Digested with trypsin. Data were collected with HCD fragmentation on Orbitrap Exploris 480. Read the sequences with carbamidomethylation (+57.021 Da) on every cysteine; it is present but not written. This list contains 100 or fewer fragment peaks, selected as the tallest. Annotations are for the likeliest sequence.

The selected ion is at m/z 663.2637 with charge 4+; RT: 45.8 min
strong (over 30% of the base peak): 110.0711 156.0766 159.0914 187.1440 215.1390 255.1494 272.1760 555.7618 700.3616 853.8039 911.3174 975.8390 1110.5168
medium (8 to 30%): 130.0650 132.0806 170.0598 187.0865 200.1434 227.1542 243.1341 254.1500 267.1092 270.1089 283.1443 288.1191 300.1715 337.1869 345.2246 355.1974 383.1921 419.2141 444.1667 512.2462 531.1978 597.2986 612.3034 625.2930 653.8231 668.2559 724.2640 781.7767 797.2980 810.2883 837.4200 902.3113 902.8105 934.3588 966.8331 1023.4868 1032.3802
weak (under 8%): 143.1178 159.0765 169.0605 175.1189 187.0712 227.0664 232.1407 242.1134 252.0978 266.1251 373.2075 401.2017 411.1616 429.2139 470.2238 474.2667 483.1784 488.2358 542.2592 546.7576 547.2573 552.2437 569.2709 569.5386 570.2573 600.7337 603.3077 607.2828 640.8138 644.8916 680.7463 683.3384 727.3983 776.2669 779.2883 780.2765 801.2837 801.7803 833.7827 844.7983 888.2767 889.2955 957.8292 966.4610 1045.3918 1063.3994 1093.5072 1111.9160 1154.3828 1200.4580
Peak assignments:
156.08: y1
444.17: y3
531.20: y4
668.26: y5
797.30: y6
934.36: y7
1063.40: y8
1200.46: y9
600.73: y9(2+)
680.75: y10(2+)
724.26: y11(2+)
483.18: y11(3+)
781.78: y12(2+)
810.29: y13(2+)
853.80: y14(2+)
569.54: y14(3+)
911.32: y15(2+)
975.84: y16(2+)
1032.38: y17(2+)
300.17: b2
429.21: b3
700.36: b6
266.13: y2-H2O
267.11: y2-NH3
779.29: y6-H2O
780.28: y6-NH3
1045.39: y8-H2O
801.28: y13-H2O(2+)
801.78: y13-NH3(2+)
844.80: y14-H2O(2+)
902.31: y15-H2O(2+)
902.81: y15-NH3(2+)
966.83: y16-H2O(2+)
569.27: b5-H2O
272.18: a2
159.08: internal GT
169.06: internal EG-H2O
187.07: internal EG
187.14: internal TL-CO
215.14: internal TL
243.13: internal LE
270.11: internal EGT-H2O
288.12: internal EGT
401.20: internal LEGT
110.07: immonium H
159.09: immonium W
ID: WLEGTLEDSGDSCHEHEHSCQH (99%)
Mods: only the fixed ones | Formula: C107H152N34O42S2 | Intensity explained: 60% | Bond coverage: 18 of 21 | Observed mass: 2649.026 Da | Specificity: one end was not made by the enzyme